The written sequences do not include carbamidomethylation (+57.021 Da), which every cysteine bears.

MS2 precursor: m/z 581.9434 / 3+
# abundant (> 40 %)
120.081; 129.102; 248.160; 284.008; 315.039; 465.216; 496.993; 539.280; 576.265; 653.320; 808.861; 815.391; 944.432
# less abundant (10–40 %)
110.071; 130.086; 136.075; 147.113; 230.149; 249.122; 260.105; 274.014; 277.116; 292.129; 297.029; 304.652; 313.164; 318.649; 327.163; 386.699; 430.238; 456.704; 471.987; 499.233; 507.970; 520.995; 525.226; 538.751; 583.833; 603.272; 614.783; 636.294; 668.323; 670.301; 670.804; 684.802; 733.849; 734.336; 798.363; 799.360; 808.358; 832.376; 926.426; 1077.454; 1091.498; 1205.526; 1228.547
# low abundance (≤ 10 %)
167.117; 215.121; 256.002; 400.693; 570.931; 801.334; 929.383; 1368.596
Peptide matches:
1) KMQQHFEFEYQTK (99%)
Elemental formula: C79H114N20O23S
Monoisotopic mass: 1742.8086 Da
Mass error: -0.2 ppm
Share of listed intensity explained: 70%
Bond coverage: 10 of 12
Measured neutral mass: 1742.808 Da
Order not fixed by the main ion series: M2-Q4
Interpreted peaks: 110.07 imm. H, 120.08 imm. F, 129.10 y1-18, 130.09 y1-17, 136.08 imm. Y, 147.11 y1, 230.15 y2-18, 248.16 y2, 249.12 int. FE-28, 260.11 int. MQ, 277.12 int. FE, 292.13 int. YQ, 318.65 b5-17(2+), 327.16 b5(2+), 400.69 b6(2+), 456.70 b7-17(2+), 465.22 b7(2+), 499.23 b4-17, 538.75 b8(2+), 539.28 y4, 576.27 parent-17(3+), 603.27 b9(2+), 614.78 y9(2+), 636.29 b5-17, 653.32 b5, 668.32 y5, 670.30 y10-17(2+), 670.80 y10-17(2+) M+1, 684.80 b10(2+), 734.34 y11-17(2+), 798.36 y6-17, 799.36 b12(2+), 808.36 y12(2+), 808.86 y12(2+) M+1, 815.39 y6, 926.43 y7-18, 944.43 y7, 1091.50 y8, 1205.53 b9, 1228.55 y9, 1368.60 b10

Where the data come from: The sample derives from Homo sapiens. The peptides come from proteins digested with trypsin. The fragmentation method was HCD.